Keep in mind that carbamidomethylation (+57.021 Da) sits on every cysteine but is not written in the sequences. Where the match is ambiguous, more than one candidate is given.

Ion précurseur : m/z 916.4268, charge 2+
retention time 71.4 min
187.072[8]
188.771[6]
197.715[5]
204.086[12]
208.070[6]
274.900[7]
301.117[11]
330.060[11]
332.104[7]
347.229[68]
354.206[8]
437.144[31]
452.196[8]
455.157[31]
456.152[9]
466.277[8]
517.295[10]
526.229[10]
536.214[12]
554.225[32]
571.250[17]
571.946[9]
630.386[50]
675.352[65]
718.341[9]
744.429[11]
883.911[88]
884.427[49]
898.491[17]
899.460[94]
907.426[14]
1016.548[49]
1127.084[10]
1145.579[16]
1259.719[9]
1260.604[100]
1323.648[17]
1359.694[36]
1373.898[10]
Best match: GGGEGNVDETGNNPSVSLK at M+1
Posterior probability: 90%
Theoretical neutral mass: 1829.8391 Da
Matched intensity: 46%
Protein: Transcriptional regulator ATRX (ATRX, P46100)
Residues: 1964-1982
Neutral mass: 1830.839 Da (M+1 peak)
Identified fragments: GE internal = 187.072; b4 = 301.117; y3 = 347.229; b6-NH3 = 455.157; b7-NH3 = 554.225; b7 = 571.250; y6 = 630.386; y7 = 744.429; parent-NH3(2+) = 907.426; y10 = 1016.548; y11 = 1145.579; y12 = 1260.604; y13 = 1359.694

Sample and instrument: Taxon: Homo sapiens. The sample: material: cell lysate tryptic digest; method: 1D RP UHPLC-MS/MS, 480 min gradient. Peptides were produced with trypsin as the protease. Spectra were acquired by HCD fragmentation.